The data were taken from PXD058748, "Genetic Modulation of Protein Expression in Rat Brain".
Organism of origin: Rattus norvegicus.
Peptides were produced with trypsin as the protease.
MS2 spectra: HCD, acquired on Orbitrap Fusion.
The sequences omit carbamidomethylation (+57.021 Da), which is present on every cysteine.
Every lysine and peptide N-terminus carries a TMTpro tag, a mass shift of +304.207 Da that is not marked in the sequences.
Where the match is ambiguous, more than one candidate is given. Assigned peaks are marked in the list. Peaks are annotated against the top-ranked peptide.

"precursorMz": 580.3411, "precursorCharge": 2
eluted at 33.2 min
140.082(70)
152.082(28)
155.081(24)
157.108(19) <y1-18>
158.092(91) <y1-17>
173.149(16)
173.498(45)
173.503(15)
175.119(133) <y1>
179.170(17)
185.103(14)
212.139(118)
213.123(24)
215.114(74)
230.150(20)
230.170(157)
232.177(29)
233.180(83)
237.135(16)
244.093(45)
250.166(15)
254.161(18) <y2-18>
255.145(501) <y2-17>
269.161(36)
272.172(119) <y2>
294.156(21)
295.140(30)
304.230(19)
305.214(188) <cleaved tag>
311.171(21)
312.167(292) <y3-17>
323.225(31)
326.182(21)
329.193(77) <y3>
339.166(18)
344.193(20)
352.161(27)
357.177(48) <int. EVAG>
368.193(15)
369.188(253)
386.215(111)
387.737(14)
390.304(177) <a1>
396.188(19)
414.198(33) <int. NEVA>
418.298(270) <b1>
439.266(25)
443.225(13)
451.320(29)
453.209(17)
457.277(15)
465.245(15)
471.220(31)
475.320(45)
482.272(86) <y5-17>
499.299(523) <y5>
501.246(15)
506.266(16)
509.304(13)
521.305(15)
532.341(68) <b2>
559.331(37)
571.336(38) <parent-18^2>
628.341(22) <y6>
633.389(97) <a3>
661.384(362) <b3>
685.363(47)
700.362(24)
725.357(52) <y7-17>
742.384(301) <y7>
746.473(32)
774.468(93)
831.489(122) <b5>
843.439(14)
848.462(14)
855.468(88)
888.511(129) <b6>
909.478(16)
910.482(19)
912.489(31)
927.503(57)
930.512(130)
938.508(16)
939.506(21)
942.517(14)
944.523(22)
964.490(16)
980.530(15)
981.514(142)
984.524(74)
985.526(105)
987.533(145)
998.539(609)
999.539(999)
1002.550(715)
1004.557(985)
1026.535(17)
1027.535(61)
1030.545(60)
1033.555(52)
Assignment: LNEVAGPR (0.55); or LENVAGPR (0.20); or other (0.25)
The order of two neighbouring residues is in doubt.
Precursor neutral mass: 1158.668 Da